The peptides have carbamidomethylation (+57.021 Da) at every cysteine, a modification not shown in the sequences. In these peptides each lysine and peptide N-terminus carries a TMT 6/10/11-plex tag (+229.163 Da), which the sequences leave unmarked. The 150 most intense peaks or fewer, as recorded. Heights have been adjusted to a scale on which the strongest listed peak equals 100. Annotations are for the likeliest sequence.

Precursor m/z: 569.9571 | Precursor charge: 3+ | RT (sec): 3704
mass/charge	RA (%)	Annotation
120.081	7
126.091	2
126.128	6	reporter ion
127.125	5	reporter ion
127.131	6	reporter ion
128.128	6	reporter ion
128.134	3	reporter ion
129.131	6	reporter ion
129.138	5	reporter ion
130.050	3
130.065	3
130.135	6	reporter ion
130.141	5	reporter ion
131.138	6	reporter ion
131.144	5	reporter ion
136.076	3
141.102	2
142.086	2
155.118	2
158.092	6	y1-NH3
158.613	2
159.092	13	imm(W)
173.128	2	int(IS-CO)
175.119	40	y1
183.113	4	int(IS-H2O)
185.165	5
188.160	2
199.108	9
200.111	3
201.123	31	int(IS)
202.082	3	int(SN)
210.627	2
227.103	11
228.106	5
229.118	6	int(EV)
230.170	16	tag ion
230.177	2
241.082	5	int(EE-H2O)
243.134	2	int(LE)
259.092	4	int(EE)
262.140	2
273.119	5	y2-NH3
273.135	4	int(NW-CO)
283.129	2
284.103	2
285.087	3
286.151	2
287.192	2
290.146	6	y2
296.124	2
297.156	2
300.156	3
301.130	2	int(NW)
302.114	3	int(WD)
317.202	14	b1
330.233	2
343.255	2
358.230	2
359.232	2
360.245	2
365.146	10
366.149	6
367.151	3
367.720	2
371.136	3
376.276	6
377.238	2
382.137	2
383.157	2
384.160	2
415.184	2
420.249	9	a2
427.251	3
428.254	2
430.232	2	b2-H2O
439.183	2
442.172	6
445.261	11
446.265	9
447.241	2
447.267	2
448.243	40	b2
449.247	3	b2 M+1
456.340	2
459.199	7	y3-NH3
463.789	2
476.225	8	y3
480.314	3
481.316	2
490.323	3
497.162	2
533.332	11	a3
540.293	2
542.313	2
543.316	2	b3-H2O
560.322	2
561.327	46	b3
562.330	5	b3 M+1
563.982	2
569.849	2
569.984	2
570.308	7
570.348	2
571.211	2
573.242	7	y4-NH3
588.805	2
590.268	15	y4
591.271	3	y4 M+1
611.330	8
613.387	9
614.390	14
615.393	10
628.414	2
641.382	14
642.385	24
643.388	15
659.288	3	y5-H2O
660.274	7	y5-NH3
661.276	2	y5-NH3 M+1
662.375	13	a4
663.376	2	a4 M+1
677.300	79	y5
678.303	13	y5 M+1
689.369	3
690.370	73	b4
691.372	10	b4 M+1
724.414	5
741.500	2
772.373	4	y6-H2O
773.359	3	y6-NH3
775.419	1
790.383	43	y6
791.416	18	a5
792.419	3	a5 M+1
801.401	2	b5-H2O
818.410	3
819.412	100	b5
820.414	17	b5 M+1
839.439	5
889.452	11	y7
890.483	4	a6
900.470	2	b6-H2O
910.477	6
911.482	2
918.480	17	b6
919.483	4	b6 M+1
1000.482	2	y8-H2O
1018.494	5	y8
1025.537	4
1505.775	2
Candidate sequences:
- SMLEEVISNWDR | almost certain
Modified residues: only the fixed ones
Molecular formula: C71[13C]4H119N18[15N]O24S
Theoretical neutral mass: 1706.8501 Da
Bond coverage: 11 of 11
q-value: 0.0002

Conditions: The specimen is from Rattus norvegicus. Recorded for this sample: material: whole brain. Proteins were proteolysed with trypsin. Fragmentation was carried out by HCD, with Orbitrap Fusion as the instrument.